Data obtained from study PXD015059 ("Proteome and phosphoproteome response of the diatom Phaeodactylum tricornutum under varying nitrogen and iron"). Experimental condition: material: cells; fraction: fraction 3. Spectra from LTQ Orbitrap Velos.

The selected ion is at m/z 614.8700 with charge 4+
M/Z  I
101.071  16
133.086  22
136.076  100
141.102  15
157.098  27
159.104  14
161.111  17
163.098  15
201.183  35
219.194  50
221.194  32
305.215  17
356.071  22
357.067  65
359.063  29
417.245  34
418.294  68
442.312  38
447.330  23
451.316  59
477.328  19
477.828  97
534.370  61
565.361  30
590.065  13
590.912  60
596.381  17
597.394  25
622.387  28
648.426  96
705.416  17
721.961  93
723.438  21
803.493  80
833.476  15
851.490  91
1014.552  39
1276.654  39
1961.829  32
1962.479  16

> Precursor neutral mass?
2455.451 Da; that is (m/z − 1.00728) times 4.

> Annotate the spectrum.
[(136.08, "Imm-Y"), (477.83, "y3^2+"), (648.43, "y6^2+"), (721.96, "y7^2+"), (851.49, "b5"), (803.49, "y8^2+"), (418.29, "b1"), (534.37, "y4^2+"), (590.91, "y5^2+"), (451.32, "y1"), (1014.55, "b6"), (1276.65, "b8"), (442.31, "y2^2+"), (565.36, "b2"), (622.39, "b3"), (723.44, "b4"), (705.42, "b4-H2O"), (305.22, "intact tag"), (101.07, "Imm-Q"), (833.48, "b5-H2O")]

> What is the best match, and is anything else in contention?
(itraq8)-LFGTQYFDLLAK(itraq8)K(itraq8)
P(correct): 99%
Competing matches: -

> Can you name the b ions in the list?
b1, b2, b3, b4, b5, b6 and b8.

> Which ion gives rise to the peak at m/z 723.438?
m/z 723.438 is due to b4, that is, the first 4 residues (LFGT), charge 1+.

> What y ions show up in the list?
y1, y2, y3, y4, y5, y6, y7 and y8.

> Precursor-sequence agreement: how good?
Taking 614.8725 as the calculated m/z, the error equals -4.0 ppm.